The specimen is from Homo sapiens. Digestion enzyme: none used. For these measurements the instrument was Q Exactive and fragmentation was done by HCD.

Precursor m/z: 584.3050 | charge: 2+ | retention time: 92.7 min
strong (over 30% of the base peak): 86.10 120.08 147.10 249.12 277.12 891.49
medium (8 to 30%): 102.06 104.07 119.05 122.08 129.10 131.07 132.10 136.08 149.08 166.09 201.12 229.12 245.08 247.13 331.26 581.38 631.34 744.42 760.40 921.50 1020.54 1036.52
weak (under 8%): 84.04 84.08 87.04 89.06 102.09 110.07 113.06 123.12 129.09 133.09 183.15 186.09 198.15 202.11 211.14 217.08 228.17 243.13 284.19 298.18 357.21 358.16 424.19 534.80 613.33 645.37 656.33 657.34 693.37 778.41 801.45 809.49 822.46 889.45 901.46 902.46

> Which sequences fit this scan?
FEFIRVEDI
Reliability: very high, 99%

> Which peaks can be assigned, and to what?
84.04 is E-H2O immonium, 86.10 is L/I immonium, 102.06 is E immonium, 120.08 is F immonium, 132.10 is y1, 217.08 is int(ED-CO), 229.12 is y2-H2O, 245.08 is int(ED), 247.13 is y2, 249.12 is a2, 277.12 is b2, 358.16 is y3-H2O, 424.19 is b3, 613.33 is y5-H2O, 631.34 is y5, 693.37 is b5, 744.42 is y6, 891.49 is y7, 1020.54 is y8, 1036.52 is b8

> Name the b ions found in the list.
b2, b3, b5 and b8.

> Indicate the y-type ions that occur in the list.
y1, y2, y5, y6, y7 and y8.

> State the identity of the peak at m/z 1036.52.
For m/z 1036.52, the assignment is b8: the first 8 residues (FEFIRVED), charge 1+.